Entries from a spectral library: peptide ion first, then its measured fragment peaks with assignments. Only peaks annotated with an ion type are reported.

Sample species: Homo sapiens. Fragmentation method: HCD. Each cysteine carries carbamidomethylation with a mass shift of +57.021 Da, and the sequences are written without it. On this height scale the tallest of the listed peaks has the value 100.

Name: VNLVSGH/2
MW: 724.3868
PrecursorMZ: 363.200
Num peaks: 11
110.071 31 immonium H
156.077 90 y1
197.092 28 b2-NH3
213.098 14 y2
214.119 80 b2
300.131 100 y3
327.202 14 b3
399.200 51 y4
512.283 65 y5
609.302 13 y6-NH3
626.326 29 y6
Match confidence: 99%

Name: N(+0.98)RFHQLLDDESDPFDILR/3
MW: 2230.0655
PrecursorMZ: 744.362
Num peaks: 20
101.071 25 immonium Q
102.056 22 immonium E
110.072 23 immonium H
120.081 81 immonium F
175.119 31 y1
342.664 80 b5²⁺
380.722 32 y6²⁺
399.207 51 b6²⁺
401.287 16 y3
513.263 19 b8²⁺
556.262 31 b4
570.778 25 b9²⁺
635.296 14 b10²⁺
663.385 14 y5
684.323 18 b5
760.435 100 y6
797.405 14 b6
875.469 16 y7
962.497 21 y8
1321.592 18 y11
Match confidence: 95%